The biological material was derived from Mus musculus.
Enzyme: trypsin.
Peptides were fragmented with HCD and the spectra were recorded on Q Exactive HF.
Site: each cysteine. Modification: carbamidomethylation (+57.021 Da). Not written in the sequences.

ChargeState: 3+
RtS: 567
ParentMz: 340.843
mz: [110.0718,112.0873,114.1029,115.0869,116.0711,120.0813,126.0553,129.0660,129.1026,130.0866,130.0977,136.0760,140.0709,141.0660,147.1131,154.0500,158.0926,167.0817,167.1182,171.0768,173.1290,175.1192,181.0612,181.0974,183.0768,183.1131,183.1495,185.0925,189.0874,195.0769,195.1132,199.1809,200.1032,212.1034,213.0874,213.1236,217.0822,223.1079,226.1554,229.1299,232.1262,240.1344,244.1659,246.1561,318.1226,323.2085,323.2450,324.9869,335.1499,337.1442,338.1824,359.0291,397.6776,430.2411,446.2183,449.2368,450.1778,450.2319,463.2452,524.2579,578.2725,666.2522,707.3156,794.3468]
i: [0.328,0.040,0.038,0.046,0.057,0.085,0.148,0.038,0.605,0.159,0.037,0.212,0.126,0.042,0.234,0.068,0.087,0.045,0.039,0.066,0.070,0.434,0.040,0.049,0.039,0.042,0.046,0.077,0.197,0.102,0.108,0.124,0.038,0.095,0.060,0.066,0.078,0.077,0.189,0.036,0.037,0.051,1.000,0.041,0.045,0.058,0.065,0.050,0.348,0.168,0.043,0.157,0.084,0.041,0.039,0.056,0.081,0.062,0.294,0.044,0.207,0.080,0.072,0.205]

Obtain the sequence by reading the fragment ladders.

The precursor at m/z 340.843 with charge 3+ has a neutral mass of 1019.507 Da.

Beginning at water plus a proton (19.018), read the y ions from the C-terminus:
y1 147.1131: +128.0953 = K
y3 463.2452: +316.1321 = a gap (could be C(+57.02) + R, in either order)
y4 578.2725: +115.0273 = D
y5 707.3156: +129.0431 = E
y6 794.3468: +87.0312 = S
MH+ - last y ion: 226.17 = perhaps L/I + L/I

Sequence with mass gaps: [226.17]SED[316.1321]K.

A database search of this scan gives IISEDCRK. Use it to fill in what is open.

226.17 Da is II, whose residues add up to 226.168.
316.1321 Da is C(+57.02)R, whose residues add up to 316.132.
The whole peptide comes to 1019.507 Da, against 1019.507 measured.

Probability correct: 0.99
Interpreted peaks:
* 112.0873 = R-NH3 immonium
* 129.1026 = y1-H2O
* 130.0866 = y1-NH3
* 147.1131 = y1
* 199.1809 = a2
* 232.1262 = y3++
* 397.6776 = y6++
* 446.2183 = y3-NH3
* 463.2452 = y3
* 578.2725 = y4
* 707.3156 = y5
* 794.3468 = y6